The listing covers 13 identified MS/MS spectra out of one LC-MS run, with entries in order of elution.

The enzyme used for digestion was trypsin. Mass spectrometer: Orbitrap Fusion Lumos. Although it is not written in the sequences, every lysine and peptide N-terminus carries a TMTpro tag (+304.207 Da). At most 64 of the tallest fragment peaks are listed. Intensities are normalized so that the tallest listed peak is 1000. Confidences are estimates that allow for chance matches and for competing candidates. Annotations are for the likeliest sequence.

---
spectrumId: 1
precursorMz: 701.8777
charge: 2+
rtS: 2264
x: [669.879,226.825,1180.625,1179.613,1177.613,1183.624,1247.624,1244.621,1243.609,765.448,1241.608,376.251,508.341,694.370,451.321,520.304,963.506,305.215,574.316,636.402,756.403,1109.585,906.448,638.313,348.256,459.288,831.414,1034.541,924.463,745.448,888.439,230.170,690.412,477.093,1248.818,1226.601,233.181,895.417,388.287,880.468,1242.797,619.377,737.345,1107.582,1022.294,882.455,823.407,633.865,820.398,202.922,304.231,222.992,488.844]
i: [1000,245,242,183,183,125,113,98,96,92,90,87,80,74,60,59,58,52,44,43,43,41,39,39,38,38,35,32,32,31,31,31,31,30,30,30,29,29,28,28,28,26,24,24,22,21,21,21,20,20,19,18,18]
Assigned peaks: y1 451.321, y2 508.341, y3 636.402, y4 765.448, y5 880.468, b1 376.251, b3 638.313, b5 895.417, y3-17 619.377, y6-64 963.506, b2-64 459.288, b3-64 574.316, b5-64 831.414, b6-64 888.439, a1 348.256, parent-64^2 669.879, cleaved tag 305.215
Top hit: AM(ox)DEQGK [0.90]
Cleavages seen: 6 of 6; Neutral mass: 1401.741 Da

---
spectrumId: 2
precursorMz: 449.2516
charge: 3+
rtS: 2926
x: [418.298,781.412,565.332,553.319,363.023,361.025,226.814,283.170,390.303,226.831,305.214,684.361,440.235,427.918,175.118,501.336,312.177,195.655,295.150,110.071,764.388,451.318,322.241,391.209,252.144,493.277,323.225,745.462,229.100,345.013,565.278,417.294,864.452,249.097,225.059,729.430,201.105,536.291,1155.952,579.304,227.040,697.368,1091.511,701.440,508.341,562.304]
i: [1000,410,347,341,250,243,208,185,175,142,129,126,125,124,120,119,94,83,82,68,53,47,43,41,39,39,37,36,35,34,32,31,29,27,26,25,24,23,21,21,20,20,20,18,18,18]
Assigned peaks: y1 175.118, y2 312.177, y3 440.235, y4 553.319, y5 684.361, y6 781.412, y6^2 391.209, b1 418.298, b2 565.332, y2-17 295.150, y4-17 536.291, y6-17 764.388, y7-64 864.452, b2-64 501.336, b4-64 729.430, a1 390.303, parent-64^3 427.918, int. PM-28 201.105, int. PM 229.100, imm(H) 110.071, cleaved tag 305.214
Top hit: IM(ox)PMLQHR [0.99]
Cleavages seen: 7 of 7; Neutral mass: 1344.733 Da

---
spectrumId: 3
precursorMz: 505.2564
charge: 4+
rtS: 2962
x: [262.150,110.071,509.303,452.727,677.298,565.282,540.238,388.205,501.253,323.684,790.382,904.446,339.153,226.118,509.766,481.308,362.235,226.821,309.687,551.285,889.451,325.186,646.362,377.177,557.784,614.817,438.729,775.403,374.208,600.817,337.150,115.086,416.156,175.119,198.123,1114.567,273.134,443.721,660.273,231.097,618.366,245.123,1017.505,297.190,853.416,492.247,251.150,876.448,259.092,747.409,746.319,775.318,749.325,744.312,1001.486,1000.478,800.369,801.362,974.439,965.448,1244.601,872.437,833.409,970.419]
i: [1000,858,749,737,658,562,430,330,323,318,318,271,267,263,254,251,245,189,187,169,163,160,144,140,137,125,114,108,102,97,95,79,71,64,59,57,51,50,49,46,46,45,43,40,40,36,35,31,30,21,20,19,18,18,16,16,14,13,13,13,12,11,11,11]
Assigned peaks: y1 175.119, y2 262.150, y3 377.177, y4 540.238, y5 677.298, y5^2 339.153, y6 790.382, y7 889.451, y8 1017.505, y9 1114.567, y9^2 557.784, b1 362.235, b2 509.303, b3 646.362, b3^2 323.684, b4 775.403, b4^2 388.205, b5 904.446, b5^2 452.727, b6^2 501.253, b7^2 565.282, b8^2 614.817, y2-17 245.123, y5-17 660.273, y8-17 1000.478, b5-18^2 443.721, b6-18^2 492.247, a2 481.308, a3 618.366, a4 747.409, a5 876.448, int. PQ-28 198.123, int. PQ 226.118, int. EE-28 231.097, int. LH 251.150, int. EE 259.092, int. PQV 325.186, int. HYD 416.156, imm(H) 110.071, y8-17+i 1001.486
Top hit: GFHEEPQVLHYDSR [0.99]
Cleavages seen: 13 of 13; Neutral mass: 2016.996 Da

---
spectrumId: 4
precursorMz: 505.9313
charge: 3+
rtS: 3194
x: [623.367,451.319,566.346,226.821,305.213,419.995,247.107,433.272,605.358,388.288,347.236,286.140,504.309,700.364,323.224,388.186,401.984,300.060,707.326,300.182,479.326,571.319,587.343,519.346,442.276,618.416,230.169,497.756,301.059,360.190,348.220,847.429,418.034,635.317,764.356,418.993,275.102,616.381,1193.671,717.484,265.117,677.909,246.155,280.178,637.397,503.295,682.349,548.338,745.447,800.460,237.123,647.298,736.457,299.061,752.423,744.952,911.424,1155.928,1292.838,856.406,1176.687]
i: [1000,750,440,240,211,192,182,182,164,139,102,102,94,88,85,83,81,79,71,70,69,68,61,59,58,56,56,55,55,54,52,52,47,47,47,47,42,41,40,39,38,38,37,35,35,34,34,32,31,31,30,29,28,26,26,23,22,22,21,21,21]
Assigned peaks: y2 246.155, y5 635.317, y6 764.356, y7 911.424, b1 433.272, b2 504.309, b3 605.358, b4 752.423, y4-64 442.276, y5-64 571.319, y6-64 700.364, y7-64 847.429, b3-18 587.343, cleaved tag 305.213
Top hit: QATFEEM(ox)IAR [0.90]
Cleavages seen: 6 of 9; Neutral mass: 1514.772 Da

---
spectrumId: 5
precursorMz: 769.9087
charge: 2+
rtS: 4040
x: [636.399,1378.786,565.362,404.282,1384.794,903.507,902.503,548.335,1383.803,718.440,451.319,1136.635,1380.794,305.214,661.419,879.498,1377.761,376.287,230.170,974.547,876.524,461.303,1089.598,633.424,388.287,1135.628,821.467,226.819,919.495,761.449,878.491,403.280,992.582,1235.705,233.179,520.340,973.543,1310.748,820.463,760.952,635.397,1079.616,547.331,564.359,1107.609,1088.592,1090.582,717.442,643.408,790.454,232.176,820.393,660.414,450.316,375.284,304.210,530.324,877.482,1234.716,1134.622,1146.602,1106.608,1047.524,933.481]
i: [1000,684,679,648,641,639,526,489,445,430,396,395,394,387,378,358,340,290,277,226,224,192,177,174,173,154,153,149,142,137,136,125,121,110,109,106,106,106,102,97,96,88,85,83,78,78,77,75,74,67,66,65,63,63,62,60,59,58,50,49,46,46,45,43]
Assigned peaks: y7 790.454, y8 919.495, b5 820.393, b6 933.481, b7 1047.524, b8 1146.602, cleaved tag 305.214
Top hit: AEDEAINVFAR [0.90]
Cleavages seen: 6 of 10; Neutral mass: 1537.803 Da
Probably co-isolated: VGSLGWANK (2+, m/z 770.46): y1 451.319, b2 461.303, b3 548.335, y2 565.362, y3 636.399, b4 661.419, b5 718.440, y5 879.498, y6 992.582, y7 1079.616, b8 1089.598, y8 1136.635

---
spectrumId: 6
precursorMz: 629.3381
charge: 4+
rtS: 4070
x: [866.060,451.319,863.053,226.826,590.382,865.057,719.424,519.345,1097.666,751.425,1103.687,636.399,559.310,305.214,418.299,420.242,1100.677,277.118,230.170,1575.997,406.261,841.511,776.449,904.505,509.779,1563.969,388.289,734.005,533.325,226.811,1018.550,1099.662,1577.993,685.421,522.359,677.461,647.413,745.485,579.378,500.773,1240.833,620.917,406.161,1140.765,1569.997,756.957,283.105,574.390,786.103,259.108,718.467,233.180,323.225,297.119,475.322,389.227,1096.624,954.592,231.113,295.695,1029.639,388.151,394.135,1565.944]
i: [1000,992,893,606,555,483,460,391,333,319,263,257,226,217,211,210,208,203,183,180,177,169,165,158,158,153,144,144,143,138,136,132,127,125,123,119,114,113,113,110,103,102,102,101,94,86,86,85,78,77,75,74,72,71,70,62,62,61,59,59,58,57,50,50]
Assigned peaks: y1 451.319, y2 579.378, y3 636.399, y4 751.425, b1 406.261, b2 519.345, b3 590.382, b4 719.424, b5 776.449, b6 904.505, b7 1018.550, int. EFE-18 388.151, int. EFE 406.161, cleaved tag 305.214
Top hit: TLAEGQNVEFEIQDGQK [0.99]
Cleavages seen: 11 of 16; Neutral mass: 2513.323 Da

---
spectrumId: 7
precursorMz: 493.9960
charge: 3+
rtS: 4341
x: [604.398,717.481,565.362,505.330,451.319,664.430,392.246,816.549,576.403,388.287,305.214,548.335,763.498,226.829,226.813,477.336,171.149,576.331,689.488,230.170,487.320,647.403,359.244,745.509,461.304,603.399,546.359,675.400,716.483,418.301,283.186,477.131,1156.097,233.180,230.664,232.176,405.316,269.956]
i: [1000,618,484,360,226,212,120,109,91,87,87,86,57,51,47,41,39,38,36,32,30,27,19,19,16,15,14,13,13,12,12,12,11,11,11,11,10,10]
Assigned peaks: y1 451.319, y2 565.362, y2^2 283.186, y3 664.430, y4 763.498, b1 392.246, b2 505.330, b3 604.398, b4 717.481, b5 816.549, y2-17 548.335, y3-17 647.403, b2-18 487.320, a2 477.336, a3 576.403, a4 689.488, cleaved tag 305.214
Top hit: SLVIVVNK [0.99]
Cleavages seen: 7 of 7; Neutral mass: 1478.966 Da

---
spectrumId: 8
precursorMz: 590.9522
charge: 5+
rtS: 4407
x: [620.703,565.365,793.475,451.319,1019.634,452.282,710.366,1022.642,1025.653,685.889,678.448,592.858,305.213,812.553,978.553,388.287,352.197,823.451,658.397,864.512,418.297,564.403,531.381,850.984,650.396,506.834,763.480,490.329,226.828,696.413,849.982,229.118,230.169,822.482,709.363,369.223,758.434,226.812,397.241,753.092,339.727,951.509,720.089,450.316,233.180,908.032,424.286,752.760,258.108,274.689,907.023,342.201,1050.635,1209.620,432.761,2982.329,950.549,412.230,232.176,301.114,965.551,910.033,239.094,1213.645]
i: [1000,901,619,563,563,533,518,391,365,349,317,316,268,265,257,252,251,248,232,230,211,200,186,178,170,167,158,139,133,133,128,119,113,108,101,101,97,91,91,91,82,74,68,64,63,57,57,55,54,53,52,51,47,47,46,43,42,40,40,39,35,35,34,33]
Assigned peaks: y1 451.319, y3^2 506.834, y5^2 592.858, y7^2 685.889, y9^3 620.703, y10^3 658.397, y11^3 696.413, y12^3 720.089, y13^3 758.434, b1 452.282, b2 565.365, b3 678.448, b4 793.475, b5 864.512, b6 978.553, a1 424.286, int. LD 229.118, int. DAN 301.114, int. LLD 342.201, int. GK 490.329, cleaved tag 305.213
Top hit: FLLDANLGKGEGDKEK [0.99]
Cleavages seen: 11 of 15; Neutral mass: 2949.725 Da
Probably co-isolated: ILPALPPR (2+, m/z 590.89): y3 369.223, b2 531.381, y6 650.396, y7 763.480, b5 812.553

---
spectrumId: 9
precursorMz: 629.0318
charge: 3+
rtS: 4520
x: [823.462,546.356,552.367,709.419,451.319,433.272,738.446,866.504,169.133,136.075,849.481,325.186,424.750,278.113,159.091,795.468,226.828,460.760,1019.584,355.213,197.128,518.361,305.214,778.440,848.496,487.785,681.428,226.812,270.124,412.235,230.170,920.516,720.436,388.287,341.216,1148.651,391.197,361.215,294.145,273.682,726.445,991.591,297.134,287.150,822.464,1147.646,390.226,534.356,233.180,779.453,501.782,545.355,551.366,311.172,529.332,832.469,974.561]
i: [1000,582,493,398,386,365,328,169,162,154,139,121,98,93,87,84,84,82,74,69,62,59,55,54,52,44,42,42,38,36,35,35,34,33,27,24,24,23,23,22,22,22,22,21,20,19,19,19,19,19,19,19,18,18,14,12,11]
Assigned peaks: y1 451.319, y2 552.367, y3 738.446, y4 866.504, b1 433.272, b2 546.356, b3 709.419, b4 823.462, b5 920.516, b6 1019.584, b7 1147.646, y2-18 534.356, y3-18 720.436, y3-17^2 361.215, y4-18 848.496, y4-17 849.481, y4-18^2 424.750, b2-17 529.332, a2 518.361, a3 681.428, a4 795.468, a6 991.591, int. PV-28 169.133, int. PV 197.128, int. YN 278.113, int. NPV 311.172, int. PVQ 325.186, int. LYN 391.197, imm(Y) 136.075, imm(W) 159.091, cleaved tag 305.214, b7+i 1148.651
Top hit: QLYNPVQWTK [0.99]
Cleavages seen: 9 of 9; Neutral mass: 1884.074 Da

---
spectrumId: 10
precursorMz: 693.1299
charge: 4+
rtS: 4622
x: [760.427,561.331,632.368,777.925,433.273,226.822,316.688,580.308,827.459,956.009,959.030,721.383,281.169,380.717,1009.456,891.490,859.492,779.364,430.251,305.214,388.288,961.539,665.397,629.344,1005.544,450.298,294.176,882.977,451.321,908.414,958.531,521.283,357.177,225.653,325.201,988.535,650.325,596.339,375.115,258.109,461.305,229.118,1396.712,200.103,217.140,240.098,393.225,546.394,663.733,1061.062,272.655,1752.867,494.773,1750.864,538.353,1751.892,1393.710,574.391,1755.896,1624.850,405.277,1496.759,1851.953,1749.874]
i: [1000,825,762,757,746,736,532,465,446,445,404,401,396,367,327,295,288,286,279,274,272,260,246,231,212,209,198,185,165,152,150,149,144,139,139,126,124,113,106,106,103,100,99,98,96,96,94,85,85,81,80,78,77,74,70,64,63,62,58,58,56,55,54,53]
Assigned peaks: y3 393.225, y4 521.283, y5 650.325, y6 779.364, y7 908.414, y8 1009.456, y9^2 721.383, y10^2 777.925, y11^2 827.459, y12^2 891.490, y13^2 956.009, y14^2 1005.544, b1 433.273, b2 561.331, b3 632.368, b4 760.427, b5 859.492, b6 988.535, y12-17^2 882.977, y15-17^2 1061.062, a1 405.277, int. QA 200.103, int. VE 229.118, int. EQ-18 240.098, int. EQ 258.109, int. QVE 357.177, int. LK 546.394, cleaved tag 305.214
Top hit: QQAQVEQVLKTEEEQFAR [0.99]
Cleavages seen: 15 of 17; Neutral mass: 2768.490 Da

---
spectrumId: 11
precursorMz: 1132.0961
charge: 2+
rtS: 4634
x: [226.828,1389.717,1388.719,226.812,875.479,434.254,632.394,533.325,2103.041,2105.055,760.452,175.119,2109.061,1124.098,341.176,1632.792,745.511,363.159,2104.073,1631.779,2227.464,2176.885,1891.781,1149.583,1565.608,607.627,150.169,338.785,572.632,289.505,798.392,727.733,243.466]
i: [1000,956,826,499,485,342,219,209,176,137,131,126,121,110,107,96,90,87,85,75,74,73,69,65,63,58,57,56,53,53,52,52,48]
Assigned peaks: y1 175.119, y11 1149.583, y14 1388.719, b1 434.254, b2 533.325, b3 632.394, b4 760.452, b5 875.479, y14+i 1389.717
Top hit: EVVQDPAAGTAGFLIEADR [0.90]
Cleavages seen: 7 of 18; Neutral mass: 2262.178 Da

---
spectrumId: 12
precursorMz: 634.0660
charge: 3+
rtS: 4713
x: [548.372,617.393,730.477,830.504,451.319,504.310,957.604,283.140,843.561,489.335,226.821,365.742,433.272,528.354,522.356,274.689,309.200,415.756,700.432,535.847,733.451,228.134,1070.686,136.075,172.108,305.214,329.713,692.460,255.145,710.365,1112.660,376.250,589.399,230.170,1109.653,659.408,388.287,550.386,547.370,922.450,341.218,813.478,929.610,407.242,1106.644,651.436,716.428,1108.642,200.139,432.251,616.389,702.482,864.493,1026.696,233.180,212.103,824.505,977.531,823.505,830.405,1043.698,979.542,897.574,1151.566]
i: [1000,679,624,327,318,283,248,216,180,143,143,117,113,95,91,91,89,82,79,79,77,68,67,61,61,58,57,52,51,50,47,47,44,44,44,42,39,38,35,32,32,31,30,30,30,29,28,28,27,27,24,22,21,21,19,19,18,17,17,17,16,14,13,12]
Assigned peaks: y1 451.319, y2 548.372, y2^2 274.689, y4 733.451, y5 830.504, y5^2 415.756, b1 433.272, b2 504.310, b3 617.393, b4 730.477, b5 843.561, b6 957.604, b7 1070.686, y3-17 659.408, y4-17 716.428, y5-17 813.478, y5-17^2 407.242, a3 589.399, a4 702.482, a6 929.610, int. LN-28 200.139, int. LN 228.134, int. PGQ 283.140, int. ILN 341.218, cleaved tag 305.214
Top hit: QALILNLPGQPK [0.99]
Cleavages seen: 10 of 11; Neutral mass: 1899.176 Da
Probably co-isolated: AIPNYNVMGLAK (3+, m/z 633.70): b2 489.335, y2 522.356, y4 692.460, b4 700.432, y5 823.505, b6 977.531

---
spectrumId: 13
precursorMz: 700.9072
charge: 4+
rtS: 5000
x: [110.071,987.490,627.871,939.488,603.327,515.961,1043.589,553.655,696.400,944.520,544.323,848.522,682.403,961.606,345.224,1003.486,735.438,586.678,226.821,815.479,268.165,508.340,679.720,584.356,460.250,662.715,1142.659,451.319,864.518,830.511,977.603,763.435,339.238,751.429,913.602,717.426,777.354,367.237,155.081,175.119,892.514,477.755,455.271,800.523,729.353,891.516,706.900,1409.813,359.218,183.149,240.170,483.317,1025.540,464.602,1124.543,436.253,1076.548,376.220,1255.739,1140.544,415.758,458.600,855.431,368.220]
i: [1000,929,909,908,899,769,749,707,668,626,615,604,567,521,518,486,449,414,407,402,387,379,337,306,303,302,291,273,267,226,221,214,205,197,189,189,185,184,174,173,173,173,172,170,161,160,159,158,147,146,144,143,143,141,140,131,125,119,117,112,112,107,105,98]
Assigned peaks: y1 175.119, y5 603.327, y7 815.479, y8 944.520, y9 1043.589, y10 1142.659, y11 1255.739, y13 1409.813, b3^2 483.317, b5^2 584.356, b6^2 627.871, b7^2 696.400, b7^3 464.602, b9^3 515.961, b10^3 553.655, b11^3 586.678, b13^3 662.715, int. PG 155.081, int. PGL 268.165, imm(H) 110.071
Top hit: DKLMASHPGLVVELVPMVTR [0.99]
Cleavages seen: 11 of 19; Neutral mass: 2799.600 Da
Probably co-isolated: MVVTLIHPIAM(ox)DDGLR (3+, m/z 701.05): y3 345.224, y4 460.250, b4 735.438, b5 848.522, b6 961.606, y9 1003.486, y10 1140.544